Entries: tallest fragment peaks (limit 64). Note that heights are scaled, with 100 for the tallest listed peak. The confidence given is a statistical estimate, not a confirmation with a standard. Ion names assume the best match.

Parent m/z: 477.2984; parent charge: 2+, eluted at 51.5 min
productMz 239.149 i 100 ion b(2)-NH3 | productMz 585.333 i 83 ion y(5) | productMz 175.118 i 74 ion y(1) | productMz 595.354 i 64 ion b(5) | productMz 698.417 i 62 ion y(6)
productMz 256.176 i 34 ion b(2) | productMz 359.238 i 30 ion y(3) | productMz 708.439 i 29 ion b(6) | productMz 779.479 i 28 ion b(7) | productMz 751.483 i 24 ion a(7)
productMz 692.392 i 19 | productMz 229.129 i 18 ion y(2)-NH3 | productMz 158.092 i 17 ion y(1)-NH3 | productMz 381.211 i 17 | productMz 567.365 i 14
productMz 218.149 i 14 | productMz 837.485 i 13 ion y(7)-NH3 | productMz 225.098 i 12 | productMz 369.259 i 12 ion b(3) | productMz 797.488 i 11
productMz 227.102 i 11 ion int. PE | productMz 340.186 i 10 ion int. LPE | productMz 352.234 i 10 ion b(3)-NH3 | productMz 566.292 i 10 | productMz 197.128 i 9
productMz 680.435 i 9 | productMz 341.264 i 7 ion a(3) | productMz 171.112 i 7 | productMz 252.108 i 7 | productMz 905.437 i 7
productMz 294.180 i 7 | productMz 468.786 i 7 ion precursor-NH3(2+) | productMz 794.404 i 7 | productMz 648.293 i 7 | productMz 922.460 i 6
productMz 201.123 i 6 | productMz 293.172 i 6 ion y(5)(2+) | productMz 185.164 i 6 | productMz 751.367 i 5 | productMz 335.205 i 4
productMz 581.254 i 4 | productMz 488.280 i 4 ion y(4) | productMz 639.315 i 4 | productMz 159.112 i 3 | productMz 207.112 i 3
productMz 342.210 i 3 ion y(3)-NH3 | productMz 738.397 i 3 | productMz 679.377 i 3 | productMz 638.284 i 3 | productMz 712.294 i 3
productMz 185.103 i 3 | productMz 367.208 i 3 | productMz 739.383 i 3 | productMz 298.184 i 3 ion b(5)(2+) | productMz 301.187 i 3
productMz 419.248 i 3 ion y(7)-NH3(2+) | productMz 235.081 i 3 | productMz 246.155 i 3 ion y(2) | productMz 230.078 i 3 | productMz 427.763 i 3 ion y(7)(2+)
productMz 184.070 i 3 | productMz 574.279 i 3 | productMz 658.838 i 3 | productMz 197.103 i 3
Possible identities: {"VRLPEIAR": "near certain"}
Modifications: none
Formula: C42H76N14O11
Calculated mass: 952.5818 Da
Mass error: +0.5 ppm
Explained intensity: 73%
Bond coverage: 7 of 7
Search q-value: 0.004
Observed mass: 952.582 Da
Stretches of unproven order: none

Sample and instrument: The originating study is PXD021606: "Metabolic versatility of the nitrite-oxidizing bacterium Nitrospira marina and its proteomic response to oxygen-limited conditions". The sample analysed here came from Nitrospira marina Nb-295. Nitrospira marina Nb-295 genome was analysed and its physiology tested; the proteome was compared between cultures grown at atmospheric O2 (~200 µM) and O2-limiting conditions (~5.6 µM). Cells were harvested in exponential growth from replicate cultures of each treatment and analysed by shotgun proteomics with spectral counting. The sample: strain: Nb-295; material: cells. For digestion, trypsin was used. Tandem mass spectra were obtained on Q Exactive.